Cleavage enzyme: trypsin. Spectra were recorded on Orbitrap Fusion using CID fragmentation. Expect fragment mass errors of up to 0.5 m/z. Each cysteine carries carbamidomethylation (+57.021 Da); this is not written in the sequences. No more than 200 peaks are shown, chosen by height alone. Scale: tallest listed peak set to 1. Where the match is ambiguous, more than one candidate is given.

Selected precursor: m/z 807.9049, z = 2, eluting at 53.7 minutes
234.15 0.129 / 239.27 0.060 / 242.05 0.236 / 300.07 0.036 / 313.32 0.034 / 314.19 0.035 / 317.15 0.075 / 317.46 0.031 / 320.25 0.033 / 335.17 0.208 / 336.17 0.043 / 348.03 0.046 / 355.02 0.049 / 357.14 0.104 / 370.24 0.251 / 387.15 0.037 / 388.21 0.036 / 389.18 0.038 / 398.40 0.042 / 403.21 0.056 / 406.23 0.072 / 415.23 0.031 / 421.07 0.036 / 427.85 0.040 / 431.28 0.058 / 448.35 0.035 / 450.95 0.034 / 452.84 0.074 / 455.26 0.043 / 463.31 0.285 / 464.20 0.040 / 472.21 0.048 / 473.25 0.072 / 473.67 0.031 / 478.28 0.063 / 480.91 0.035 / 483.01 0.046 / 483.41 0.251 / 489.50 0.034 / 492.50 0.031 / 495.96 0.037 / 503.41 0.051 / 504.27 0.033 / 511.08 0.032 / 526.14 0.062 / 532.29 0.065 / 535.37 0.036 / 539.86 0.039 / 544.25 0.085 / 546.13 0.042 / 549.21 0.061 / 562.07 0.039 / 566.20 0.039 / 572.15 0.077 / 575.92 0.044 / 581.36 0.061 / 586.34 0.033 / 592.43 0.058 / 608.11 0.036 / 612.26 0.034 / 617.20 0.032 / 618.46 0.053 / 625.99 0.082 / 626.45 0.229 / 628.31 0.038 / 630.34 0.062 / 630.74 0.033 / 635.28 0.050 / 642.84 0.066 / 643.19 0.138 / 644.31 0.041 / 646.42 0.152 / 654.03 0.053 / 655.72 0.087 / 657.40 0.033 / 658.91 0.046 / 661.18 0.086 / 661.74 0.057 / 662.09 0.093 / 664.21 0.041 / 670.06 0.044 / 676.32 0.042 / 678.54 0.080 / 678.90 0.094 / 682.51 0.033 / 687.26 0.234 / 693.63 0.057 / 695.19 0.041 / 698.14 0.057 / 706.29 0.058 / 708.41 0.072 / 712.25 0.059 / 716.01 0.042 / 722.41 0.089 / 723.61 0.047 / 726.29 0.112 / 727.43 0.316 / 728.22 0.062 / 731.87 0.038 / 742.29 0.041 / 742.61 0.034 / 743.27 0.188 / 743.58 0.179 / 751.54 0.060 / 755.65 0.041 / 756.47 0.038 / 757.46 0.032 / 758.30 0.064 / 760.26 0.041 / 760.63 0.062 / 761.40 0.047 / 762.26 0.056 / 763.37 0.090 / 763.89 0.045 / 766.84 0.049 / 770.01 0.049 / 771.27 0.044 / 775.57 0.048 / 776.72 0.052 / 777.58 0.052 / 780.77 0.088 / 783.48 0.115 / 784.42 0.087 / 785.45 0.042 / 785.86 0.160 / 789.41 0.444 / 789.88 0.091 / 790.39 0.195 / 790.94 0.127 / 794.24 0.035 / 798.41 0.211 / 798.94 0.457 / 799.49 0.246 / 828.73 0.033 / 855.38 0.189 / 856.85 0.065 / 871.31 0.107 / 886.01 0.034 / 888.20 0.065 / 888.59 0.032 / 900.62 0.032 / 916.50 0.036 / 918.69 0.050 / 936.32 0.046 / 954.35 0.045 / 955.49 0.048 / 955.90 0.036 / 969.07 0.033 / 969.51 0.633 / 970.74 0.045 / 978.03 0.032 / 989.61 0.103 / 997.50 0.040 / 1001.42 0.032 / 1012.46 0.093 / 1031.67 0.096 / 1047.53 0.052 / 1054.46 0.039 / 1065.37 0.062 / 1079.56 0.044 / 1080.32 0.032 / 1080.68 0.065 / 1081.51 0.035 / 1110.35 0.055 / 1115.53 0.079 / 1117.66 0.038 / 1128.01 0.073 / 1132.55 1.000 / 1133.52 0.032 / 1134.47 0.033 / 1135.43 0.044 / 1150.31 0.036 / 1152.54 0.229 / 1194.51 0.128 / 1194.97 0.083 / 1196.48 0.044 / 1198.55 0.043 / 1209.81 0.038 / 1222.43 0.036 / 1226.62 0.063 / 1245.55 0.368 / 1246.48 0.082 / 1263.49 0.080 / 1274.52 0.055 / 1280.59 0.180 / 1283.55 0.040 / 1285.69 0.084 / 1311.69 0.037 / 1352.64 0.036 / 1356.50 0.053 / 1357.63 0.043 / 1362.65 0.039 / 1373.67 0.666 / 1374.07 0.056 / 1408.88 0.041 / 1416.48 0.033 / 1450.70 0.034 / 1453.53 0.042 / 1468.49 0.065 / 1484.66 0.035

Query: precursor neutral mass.
(m/z − 1.00728) × 2 = 1613.795 Da.

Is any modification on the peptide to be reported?
Modifications to report: none.

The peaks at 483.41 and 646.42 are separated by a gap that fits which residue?
Peak-to-peak difference 163.01; matches tyrosine (Y), residue mass 163.06.

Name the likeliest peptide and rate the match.
LQQIYNQTYGATSK - confident, 99%

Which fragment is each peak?
234.15 (y2), 242.05 (b2), 335.17 (y3), 370.24 (b3), 389.18 (y4-NH3), 406.23 (y4), 463.31 (y5), 464.20 (y5 M+1), 483.41 (b4), 626.45 (y6), 646.42 (b5), 727.43 (y7), 798.94 (precursor-H2O(2+)), 855.38 (y8), 969.51 (y9), 989.61 (b8), 1115.53 (y10-NH3), 1132.55 (y10), 1133.52 (y10 M+1), 1152.54 (b9), 1245.55 (y11), 1246.48 (y11 M+1), 1280.59 (b11), 1373.67 (y12), 1450.70 (b13-H2O)

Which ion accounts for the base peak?
Assignment for m/z 1132.55: y10, i.e. the last 10 residues (YNQTYGATSK), charge 1+.

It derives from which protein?
SAP domain-containing protein (AB1Y20_009436, A0AB34K5P4), residues 473 to 486.